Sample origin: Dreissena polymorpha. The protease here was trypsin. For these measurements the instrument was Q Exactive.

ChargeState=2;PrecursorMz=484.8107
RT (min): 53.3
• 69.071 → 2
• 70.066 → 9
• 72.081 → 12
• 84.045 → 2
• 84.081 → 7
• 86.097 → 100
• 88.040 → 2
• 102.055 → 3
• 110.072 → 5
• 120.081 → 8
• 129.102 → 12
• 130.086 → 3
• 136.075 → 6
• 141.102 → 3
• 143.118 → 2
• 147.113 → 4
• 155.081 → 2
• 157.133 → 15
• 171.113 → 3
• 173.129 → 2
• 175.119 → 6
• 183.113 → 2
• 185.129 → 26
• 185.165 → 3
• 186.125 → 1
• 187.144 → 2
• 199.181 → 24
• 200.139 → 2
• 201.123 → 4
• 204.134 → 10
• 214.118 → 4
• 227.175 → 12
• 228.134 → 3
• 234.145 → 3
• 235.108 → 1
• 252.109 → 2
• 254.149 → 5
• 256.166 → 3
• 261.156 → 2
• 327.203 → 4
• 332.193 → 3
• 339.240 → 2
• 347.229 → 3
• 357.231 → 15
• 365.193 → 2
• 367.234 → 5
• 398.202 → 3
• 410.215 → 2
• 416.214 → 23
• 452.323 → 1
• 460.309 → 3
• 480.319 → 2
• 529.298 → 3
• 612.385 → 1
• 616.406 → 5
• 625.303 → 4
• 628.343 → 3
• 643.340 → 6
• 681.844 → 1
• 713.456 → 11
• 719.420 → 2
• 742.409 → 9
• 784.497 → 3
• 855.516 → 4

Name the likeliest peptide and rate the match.
IAAPGVLLSK
ID confidence: firm, 99%

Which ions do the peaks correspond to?
70.07	immonium P
72.08	immonium V
84.08	immonium K-NH3
86.10	immonium L/I
129.10	y1-H2O
130.09	y1-NH3
147.11	y1
155.08	PG internal
157.13	a2
173.13	LS-CO internal
183.11	LS-H2O internal
185.13	b2
201.12	LS internal
234.15	y2
254.15	PGV internal
256.17	b3
347.23	y3
357.23	y7++
367.23	PGVL internal
460.31	y4
480.32	PGVLL internal
616.41	y6
713.46	y7
784.50	y8
Likely interfering peptide: ILVNLPDGK [z=2] - y2 204.13, b2 227.18, y4 416.21, y5 529.30, y6 643.34, y7 742.41